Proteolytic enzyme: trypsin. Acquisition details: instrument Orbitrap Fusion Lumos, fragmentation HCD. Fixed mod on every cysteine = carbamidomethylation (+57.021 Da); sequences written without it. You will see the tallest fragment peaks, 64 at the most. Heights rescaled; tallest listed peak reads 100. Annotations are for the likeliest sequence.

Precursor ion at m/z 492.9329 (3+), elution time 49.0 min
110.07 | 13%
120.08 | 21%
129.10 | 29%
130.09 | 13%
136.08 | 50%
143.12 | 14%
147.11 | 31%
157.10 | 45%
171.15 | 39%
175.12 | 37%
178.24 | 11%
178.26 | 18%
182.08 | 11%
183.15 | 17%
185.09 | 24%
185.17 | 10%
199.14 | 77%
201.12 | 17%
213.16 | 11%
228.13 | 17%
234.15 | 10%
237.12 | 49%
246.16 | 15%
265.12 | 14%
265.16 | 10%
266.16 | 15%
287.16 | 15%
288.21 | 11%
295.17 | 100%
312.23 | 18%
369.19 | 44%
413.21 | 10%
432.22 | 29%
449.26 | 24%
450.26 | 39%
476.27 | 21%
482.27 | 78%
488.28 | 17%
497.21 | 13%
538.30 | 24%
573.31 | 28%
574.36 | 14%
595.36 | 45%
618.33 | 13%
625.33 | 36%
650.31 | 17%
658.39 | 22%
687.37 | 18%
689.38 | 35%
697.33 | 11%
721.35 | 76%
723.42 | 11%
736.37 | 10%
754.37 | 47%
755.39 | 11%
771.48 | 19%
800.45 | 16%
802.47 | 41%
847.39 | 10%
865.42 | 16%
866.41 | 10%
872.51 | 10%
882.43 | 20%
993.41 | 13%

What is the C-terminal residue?
Arginine (R)

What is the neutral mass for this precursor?
The neutral mass is 1475.777 Da, from (m/z − 1.00728) × 3.

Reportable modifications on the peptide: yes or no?
No modification to report.

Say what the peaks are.
- b4, 482.27
- imm Y, 136.08
- y6, 754.37
- b5, 595.36
- b3, 369.19
- y1, 175.12
- y5, 625.33
- y4, 538.30
- y7, 882.43
- y7-NH3, 865.42
- y2, 288.21
- b6, 723.42
- y6-H2O, 736.37

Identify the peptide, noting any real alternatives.
RPDIIQESSYLR - 99%

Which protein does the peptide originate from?
Dissimilatory sulfite reductase alpha subunit (Moth_1630, Q2RI07), residues 35 to 46 (not unique: other genes encoding it, 2).

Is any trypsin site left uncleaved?
Count: 0.